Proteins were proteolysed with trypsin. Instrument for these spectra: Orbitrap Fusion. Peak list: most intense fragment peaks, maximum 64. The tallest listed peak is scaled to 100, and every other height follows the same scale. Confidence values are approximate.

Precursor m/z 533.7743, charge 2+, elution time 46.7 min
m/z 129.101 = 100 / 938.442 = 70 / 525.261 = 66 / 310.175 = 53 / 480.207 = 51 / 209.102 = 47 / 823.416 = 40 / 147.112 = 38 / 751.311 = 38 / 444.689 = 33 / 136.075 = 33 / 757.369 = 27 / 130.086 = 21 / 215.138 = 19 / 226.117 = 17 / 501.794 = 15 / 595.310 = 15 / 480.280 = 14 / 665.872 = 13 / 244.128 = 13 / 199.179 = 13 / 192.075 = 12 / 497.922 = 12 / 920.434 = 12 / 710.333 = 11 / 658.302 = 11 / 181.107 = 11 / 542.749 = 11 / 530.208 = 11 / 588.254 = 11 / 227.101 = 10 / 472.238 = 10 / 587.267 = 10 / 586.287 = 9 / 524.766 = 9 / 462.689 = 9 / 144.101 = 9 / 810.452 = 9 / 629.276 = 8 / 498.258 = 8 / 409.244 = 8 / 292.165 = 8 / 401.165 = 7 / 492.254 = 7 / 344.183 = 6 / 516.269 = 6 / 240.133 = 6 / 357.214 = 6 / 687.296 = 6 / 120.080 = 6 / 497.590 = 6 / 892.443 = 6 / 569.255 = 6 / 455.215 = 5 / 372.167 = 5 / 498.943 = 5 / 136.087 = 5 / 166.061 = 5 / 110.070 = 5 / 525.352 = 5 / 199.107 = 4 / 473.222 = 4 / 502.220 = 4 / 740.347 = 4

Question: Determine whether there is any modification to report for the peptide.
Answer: No modifications to list.

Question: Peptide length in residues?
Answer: 9 residues in total.

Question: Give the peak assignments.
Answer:
m/z 147.112: y1 +K
m/z 310.175: y2 +Y
m/z 409.244: y3 +V
m/z 480.280: y4 +A
m/z 595.310: y5 +D
m/z 710.333: y6 +D
m/z 823.416: y7 +L
m/z 938.442: y8 +D
m/z 244.128: b2 +KD
m/z 357.214: b3 +L
m/z 472.238: b4 +D
m/z 587.267: b5 +D
m/z 658.302: b6 +A
m/z 757.369: b7 +V
m/z 920.434: b8 +Y
m/z 129.101: y1-H2O
m/z 130.086: y1-NH3
m/z 292.165: y2-H2O
m/z 226.117: b2-H2O
m/z 227.101: b2-NH3
m/z 455.215: b4-NH3
m/z 569.255: b5-H2O
m/z 740.347: b7-NH3
m/z 892.443: a8
m/z 524.766: p-H2O 2+
m/z 525.261: p-NH3 2+
m/z 401.165: DDAV internal
m/z 136.075: Imm-Y

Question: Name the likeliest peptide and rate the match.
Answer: KDLDDAVYK
Match probability: 0.99